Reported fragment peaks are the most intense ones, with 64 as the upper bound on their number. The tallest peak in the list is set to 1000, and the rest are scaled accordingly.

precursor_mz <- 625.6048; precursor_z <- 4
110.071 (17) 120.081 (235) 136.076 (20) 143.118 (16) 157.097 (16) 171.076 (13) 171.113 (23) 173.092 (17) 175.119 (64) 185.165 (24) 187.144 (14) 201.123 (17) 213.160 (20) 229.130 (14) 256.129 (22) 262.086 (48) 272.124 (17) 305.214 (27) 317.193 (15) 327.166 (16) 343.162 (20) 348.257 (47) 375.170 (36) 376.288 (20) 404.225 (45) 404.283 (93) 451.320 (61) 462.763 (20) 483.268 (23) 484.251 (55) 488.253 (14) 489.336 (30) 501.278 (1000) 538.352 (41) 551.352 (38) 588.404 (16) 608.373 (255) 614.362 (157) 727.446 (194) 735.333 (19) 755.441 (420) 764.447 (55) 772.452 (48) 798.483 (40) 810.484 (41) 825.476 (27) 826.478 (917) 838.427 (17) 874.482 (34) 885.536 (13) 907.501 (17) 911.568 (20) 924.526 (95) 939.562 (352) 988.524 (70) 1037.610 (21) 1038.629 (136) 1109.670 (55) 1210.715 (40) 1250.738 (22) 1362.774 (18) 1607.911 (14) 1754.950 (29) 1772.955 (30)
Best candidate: [+304.2071]-VFGFAIVATSTLNM[+15.9949]LIPSAAR
Conf.: 99%
Close rivals: none close
PTMs: a TMTpro tag on the N-terminus and oxidation on M14
Elemental formula: C108[13C]7H188N26[15N]2O31S
Theoretical neutral mass: 2498.3892 Da
Error: +0.4 ppm
Intensity explained: 89%
Bond coverage: 17 of 20
Protein match: Vesicular glutamate transporter 1 (Slc17a7, Q62634)
Position in protein: 146-166
Species: Rattus norvegicus
Neutral mass: 2498.390 Da
Residues the ladder does not order: S10-L12
Annotation: 175.119 is y(1), 317.193 is y(3), 404.225 is y(4), 501.278 is y(5), 614.362 is y(6), 727.446 is y(7), 874.482 is y(8), 988.524 is y(9), 404.283 is b(1), 551.352 is b(2), 608.373 is b(3), 755.441 is b(4), 826.478 is b(5), 939.562 is b(6), 1038.629 is b(7), 1109.670 is b(8), 1210.715 is b(9), 1772.955 is b(14), 229.130 is y(2)-NH3, 483.268 is y(5)-H2O, 484.251 is y(5)-NH3, 810.484 is y(8)-CH4SO, 924.526 is y(9)-CH4SO, 1037.610 is y(10)-CH4SO, 1607.911 is b(13)-H2O, 1754.950 is b(14)-H2O, 376.288 is a(1), 798.483 is a(5), 911.568 is a(6), 143.118 is VA-CO internal, 171.113 is VA internal, 173.092 is AT internal, 185.165 is IV-CO internal, 213.160 is IV internal, 256.129 is PSA internal, 262.086 is NM[+15.9949] internal, 327.166 is PSAA internal, 375.170 is LNM[+15.9949] internal, 488.253 is LNM[+15.9949]L internal, 120.081 is F immonium, 305.214 is whole tag

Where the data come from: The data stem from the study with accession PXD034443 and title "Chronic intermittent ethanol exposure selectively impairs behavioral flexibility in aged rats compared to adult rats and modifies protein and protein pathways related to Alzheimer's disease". The sample analysed here came from Rattus norvegicus. Recorded for this sample: material: hippocampus; time: aged (70 weeks old at start); tmt mix: ethanol gavage and water gavage rats; fraction: 21. Proteins were cut into peptides with trypsin. The measurements were made on Q Exactive HF.